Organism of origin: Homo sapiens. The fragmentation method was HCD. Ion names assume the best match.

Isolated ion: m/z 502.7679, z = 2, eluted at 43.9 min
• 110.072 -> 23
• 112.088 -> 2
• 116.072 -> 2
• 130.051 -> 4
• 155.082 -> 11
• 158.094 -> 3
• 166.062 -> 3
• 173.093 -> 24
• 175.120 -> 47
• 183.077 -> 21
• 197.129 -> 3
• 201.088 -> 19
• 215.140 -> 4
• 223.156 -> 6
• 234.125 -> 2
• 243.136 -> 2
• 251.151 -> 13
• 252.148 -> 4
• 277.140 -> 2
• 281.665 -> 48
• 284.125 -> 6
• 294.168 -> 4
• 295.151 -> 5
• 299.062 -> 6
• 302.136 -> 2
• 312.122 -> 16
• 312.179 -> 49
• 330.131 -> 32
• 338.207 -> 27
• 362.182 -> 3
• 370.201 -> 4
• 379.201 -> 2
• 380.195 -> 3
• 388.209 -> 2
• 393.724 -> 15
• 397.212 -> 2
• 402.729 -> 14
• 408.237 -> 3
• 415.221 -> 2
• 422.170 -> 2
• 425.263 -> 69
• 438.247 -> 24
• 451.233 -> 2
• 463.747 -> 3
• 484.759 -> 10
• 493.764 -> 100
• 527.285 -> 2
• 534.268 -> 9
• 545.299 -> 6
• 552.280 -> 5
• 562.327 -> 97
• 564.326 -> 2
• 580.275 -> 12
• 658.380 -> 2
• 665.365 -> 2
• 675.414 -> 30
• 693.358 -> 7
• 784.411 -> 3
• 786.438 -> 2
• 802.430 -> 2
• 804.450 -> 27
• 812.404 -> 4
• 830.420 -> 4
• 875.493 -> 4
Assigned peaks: 175.120 is y_1 +R, 312.179 is y_2 +H, 425.263 is y_3 +L, 562.327 is y_4 +H, 281.665 is y_4(2+), 338.207 is y_5(2+) +I, 804.450 is y_6 +E, 402.729 is y_6(2+), 875.493 is y_7 +A, 438.247 is y_7(2+), 201.088 is b_2 +EA, 330.131 is b_3 +E, 580.275 is b_5 +IH, 693.358 is b_6 +L, 830.420 is b_7 +H, 158.094 is y_1-NH3, 294.168 is y_2-H2O, 295.151 is y_2-NH3, 408.237 is y_3-NH3, 545.299 is y_4-NH3, 658.380 is y_5-NH3, 786.438 is y_6-H2O, 393.724 is y_6-H2O(2+), 183.077 is b_2-H2O, 312.122 is b_3-H2O, 812.404 is b_7-H2O, 173.093 is a_2, 302.136 is a_3, 552.280 is a_5, 665.365 is a_6, 493.764 is p-H2O(2+), 215.140 is internal EI-CO, 223.156 is internal IH-CO, 243.136 is internal EI, 251.151 is internal IH, 362.182 is internal EIH-H2O, 380.195 is internal EIH, 388.209 is internal HLH, 451.233 is internal AEIH, 110.072 is imm H, 112.088 is imm R-NH3
Candidate sequences:
1. EAEIHLHR	confident
Formula: C43H69N15O13; Precursor error: +1.3 ppm; Species: Homo sapiens; Measured neutral mass: 1003.521 Da; Order not shown by the fragments: none